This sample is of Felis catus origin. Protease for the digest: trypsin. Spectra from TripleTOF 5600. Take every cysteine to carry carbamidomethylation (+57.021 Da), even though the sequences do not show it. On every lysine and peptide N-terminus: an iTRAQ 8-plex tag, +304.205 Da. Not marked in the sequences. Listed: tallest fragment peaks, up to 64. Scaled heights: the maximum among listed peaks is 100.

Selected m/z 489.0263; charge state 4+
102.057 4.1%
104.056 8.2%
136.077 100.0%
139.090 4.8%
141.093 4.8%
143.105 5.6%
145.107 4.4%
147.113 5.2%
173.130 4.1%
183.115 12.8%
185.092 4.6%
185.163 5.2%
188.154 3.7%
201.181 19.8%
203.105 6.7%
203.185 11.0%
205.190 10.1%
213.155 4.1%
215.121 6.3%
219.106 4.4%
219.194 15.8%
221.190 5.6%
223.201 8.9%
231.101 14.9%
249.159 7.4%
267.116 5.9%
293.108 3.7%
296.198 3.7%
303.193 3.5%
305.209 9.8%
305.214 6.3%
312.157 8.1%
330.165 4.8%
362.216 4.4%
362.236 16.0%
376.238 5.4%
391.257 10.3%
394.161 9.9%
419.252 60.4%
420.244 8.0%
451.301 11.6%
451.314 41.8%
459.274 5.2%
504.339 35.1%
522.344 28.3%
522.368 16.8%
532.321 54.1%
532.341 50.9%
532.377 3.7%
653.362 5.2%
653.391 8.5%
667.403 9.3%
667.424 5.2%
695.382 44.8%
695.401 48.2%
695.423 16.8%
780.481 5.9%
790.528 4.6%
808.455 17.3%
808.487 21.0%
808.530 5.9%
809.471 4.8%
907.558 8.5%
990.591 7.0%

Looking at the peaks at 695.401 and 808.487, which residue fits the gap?
A gap of 113.086 fits leucine or isoleucine (L/I), residue mass 113.084.

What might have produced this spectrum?
1. GGLYIVTEYMAK (99%)

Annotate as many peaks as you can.
y1 at 451.314, y3 at 653.391, b1 at 362.236, b2 at 419.252, b3 at 532.341, b4 at 695.401, b5 at 808.487, b6 at 907.558, b7-H2O at 990.591, a2 at 391.257, a3 at 504.339, a4 at 667.403, internal VTE-H2O at 312.157, internal VTE at 330.165, internal TEY at 394.161, Imm-M at 104.056, Imm-Y at 136.077, whole tag at 305.214

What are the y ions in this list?
y1 and y3.

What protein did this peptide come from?
Tyrosine-protein kinase (CSK, A0ABI8A1D8), residues 260 to 271.

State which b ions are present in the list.
b1, b2, b3, b4, b5 and b6.